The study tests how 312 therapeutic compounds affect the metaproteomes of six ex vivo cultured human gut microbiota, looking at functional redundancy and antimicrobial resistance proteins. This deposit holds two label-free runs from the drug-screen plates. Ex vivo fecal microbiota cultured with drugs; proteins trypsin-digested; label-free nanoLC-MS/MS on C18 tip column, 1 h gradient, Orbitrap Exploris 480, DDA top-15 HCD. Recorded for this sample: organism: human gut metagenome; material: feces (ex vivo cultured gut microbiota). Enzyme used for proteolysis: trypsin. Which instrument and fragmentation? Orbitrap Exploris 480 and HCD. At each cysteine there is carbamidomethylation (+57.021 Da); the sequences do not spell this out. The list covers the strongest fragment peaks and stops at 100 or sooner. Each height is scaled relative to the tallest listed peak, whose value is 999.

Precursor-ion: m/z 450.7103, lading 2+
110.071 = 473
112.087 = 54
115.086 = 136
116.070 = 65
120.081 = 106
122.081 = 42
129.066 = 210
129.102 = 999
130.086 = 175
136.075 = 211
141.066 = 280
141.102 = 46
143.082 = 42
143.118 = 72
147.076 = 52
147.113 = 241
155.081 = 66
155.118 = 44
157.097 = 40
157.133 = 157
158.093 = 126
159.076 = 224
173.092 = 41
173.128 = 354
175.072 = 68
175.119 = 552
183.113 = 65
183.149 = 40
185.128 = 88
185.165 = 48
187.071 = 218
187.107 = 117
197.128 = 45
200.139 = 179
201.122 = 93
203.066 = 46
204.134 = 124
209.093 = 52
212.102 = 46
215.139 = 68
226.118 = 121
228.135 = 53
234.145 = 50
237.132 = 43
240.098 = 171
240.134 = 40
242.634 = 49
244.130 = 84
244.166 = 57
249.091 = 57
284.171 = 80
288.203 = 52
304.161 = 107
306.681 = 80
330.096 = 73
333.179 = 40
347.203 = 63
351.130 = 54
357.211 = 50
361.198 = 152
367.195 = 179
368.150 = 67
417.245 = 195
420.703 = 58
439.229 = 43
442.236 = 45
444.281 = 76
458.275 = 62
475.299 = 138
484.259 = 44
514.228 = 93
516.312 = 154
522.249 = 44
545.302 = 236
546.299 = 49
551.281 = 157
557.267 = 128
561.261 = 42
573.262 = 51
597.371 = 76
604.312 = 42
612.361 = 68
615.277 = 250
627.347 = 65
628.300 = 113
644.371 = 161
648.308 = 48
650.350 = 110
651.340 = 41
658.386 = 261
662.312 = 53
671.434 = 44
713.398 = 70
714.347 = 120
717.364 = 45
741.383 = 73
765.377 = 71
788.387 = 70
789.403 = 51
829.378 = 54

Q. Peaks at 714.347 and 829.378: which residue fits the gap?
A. The gap amounts to 115.031; the matching residue is aspartate (D) at residue mass 115.027.

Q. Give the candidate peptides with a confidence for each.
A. ADVTM[Oxidation]YGK
Est. probability: 0.99

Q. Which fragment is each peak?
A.
  147.113 y1
  204.134 y2
  367.195 y3
  514.228 y4
  615.277 y5
  714.347 y6
  829.378 y7
  187.071 b2
  129.102 y1-H2O
  130.086 y1-NH3
  187.107 y2-NH3
  551.281 y5-CH4SO
  650.350 y6-CH4SO
  765.377 y7-CH4SO
  159.076 a2
  136.075 imm(Y)